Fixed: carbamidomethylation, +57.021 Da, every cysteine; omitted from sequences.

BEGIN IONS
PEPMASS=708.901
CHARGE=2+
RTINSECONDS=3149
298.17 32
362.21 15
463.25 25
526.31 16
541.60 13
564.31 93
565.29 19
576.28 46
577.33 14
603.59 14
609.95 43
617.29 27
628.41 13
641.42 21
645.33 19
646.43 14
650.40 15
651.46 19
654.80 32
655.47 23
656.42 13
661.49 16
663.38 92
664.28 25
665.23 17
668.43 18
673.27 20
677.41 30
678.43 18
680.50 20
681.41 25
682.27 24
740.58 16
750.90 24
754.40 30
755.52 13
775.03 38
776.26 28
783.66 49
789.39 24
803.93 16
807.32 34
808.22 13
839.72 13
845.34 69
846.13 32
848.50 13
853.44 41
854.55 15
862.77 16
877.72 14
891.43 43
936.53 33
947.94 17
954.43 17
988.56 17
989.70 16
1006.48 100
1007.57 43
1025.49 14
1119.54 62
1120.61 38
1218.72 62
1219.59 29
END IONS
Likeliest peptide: VVVIDDIVTTGGTK
Confidence: 99%
Modified residues: none; Elemental formula: C62H109N15O22; Theoretical neutral mass: 1415.7872 Da; Bonds covered: 9 of 13; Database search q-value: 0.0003
Fragment matches: 298.17 -> b3, 362.21 -> y4, 463.25 -> y5, 526.31 -> b5, 564.31 -> y6, 565.29 -> y6 isotope, 609.95 -> y12^2, 641.42 -> b6, 645.33 -> y7-H2O, 663.38 -> y7, 664.28 -> y7 isotope, 754.40 -> b7, 755.52 -> b7 isotope, 853.44 -> b8, 854.55 -> b8 isotope, 891.43 -> y9, 936.53 -> b9-H2O, 954.43 -> b9, 1006.48 -> y10, 1007.57 -> y10 isotope, 1119.54 -> y11, 1120.61 -> y11 isotope, 1218.72 -> y12, 1219.59 -> y12 isotope

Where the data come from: Species sampled: Trypanosoma cruzi Dm28c. The sample: strain: Dm28c; treatment: pull-down bait TcSub2. The protease here was trypsin. The experiment used LTQ Orbitrap XL ETD as its mass spectrometer. Expect fragment mass errors of up to 0.5 m/z.